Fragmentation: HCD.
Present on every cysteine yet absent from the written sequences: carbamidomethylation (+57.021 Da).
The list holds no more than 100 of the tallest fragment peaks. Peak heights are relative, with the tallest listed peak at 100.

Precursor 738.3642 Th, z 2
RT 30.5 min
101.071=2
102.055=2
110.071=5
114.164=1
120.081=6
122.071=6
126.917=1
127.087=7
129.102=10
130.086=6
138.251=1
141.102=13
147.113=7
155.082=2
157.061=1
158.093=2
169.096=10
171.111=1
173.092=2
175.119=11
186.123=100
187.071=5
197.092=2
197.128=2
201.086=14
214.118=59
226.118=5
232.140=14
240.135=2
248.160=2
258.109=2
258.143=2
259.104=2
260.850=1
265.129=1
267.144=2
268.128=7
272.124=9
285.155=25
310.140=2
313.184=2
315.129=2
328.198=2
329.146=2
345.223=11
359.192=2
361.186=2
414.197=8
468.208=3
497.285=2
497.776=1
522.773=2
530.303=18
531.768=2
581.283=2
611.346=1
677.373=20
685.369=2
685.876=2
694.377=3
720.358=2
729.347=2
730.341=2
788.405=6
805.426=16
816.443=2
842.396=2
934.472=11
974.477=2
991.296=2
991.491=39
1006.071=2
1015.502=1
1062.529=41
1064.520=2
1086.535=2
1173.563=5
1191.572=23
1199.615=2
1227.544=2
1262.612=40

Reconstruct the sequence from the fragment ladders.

The 2+ precursor at m/z 738.3642 corresponds to a neutral mass of 1474.714 Da.

y ladder from the C-terminus, baseline water + proton = 19.018:
y1 175.119: +156.101 = R
y2 232.140: +57.021 = G
y3 345.223: +113.083 = L/I
y5 530.303: +185.080 = a gap (could be A + N, or G + Q, in either order)
y6 677.373: +147.070 = F
y7 805.426: +128.053 = Q
y8 934.472: +129.046 = E
y9 991.491: +57.019 = G
y10 1062.529: +71.038 = A
y11 1191.572: +129.043 = E
y12 1262.612: +71.040 = A
Mass difference, last y ion to MH+: 213.11 = a gap (could be G + R, or N + V, in either order)

b series, read from the N-terminus, beginning at a proton (1.007):
b2 214.118: +213.111 = a gap (could be G + R, or N + V, in either order)
b3 285.155: +71.037 = A
b4 414.197: +129.042 = E

Sequence with mass gaps: <gap 213.111>AEAGEQF<gap 185.080>LGR. Read L as L or I.

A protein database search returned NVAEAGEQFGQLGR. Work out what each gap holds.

The gap of 213.111 is NV, calculated 213.111.
The gap of 185.080 is GQ, calculated 185.080.
Calculated mass 1474.716 Da; observed 1474.714 Da.

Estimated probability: 99%
Peak identities: y1 = 175.119; y2 = 232.140; y3 = 345.223; y5 = 530.303; y6 = 677.373; y7 = 805.426; y8 = 934.472; y9 = 991.491; y10 = 1062.529; y10++ = 531.768; y11 = 1191.572; y12 = 1262.612; b2 = 214.118; b3 = 285.155; b4 = 414.197; y1-NH3 = 158.093; y3-NH3 = 328.198; y7-NH3 = 788.405; y11-H2O = 1173.563; b2-NH3 = 197.092; b3-H2O = 267.144; b3-NH3 = 268.128; b5-NH3 = 468.208; a2 = 186.123; int(VA) = 171.111; int(AE-CO) = 173.092; int(GE) = 187.071; int(AE) = 201.086; int(EQ) = 258.109; int(AEA) = 272.124; int(GEQ) = 315.129; int(AEAG) = 329.146; Imm-Q = 101.071; Imm-E = 102.055; Imm-F = 120.081